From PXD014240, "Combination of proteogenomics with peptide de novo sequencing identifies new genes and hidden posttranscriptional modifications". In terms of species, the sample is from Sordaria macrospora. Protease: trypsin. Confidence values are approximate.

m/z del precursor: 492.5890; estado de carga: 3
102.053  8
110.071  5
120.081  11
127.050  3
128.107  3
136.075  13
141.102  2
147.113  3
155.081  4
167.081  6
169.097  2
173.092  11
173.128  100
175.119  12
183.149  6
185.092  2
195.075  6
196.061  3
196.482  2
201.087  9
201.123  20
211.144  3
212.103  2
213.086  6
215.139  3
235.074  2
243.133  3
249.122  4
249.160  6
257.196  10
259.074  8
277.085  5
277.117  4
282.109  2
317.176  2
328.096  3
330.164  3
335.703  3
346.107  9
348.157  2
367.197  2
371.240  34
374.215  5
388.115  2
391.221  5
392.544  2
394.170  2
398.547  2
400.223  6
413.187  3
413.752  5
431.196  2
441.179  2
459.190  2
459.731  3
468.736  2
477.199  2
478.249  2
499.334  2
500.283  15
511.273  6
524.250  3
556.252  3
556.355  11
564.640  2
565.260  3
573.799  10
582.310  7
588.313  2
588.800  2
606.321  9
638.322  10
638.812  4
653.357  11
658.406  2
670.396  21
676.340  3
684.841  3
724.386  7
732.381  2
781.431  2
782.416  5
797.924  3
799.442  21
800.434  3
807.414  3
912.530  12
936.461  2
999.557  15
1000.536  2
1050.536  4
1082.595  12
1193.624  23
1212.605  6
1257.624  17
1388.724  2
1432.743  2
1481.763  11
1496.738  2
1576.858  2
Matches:
- SLEM(+15.99)SLENGKPVR, 0.99
Modifications: oxidation on M4; Monoisotopic mass: 1474.7450 Da; Intensity explained: 55%; Protein: YDG domain-containing protein (SMACR_03625, A0A8S9A3Q9); Residues: 426-438; Precursor neutral mass: 1474.745 Da
Ions assigned: a2+ 173.128 | y3+ 371.240 | y7+ 799.442 | y6+ 670.396 | b2+ 201.123 | y11-H2O+ 1257.624 | y9++ 500.283 | y9+ 999.557 | y8+ 912.530 | y10-CH4SO+ 1082.595 | y1+ 175.119 | y5+ 556.355 | y11++ 638.322 | y10++ 573.799 | y11-CH4SO++ 606.321 | int(EM(+15.99)-H2O) 259.074 | y7++ 400.223 | int(EM(+15.99)) 277.085 | y7-NH3+ 782.416 | y7-H2O++ 391.221 | b3+ 330.164 | y6++ 335.703 | int(LE) 243.133 | int(LE-CO) 215.139 | b4-H2O+ 459.190 | y4+ 499.334 | y12+ 1388.724 | int(M(+15.99)S) 235.074 | b4+ 477.199 | y7-H2O+ 781.431
Probable second peptide in the scan: AEFEEM(+15.99)AAAHAQR (3+, m/z 492.89): b2+ 201.087 | b3+ 348.157 | y3+ 374.215 | y4+ 511.273 | y5+ 582.310 | y7+ 724.386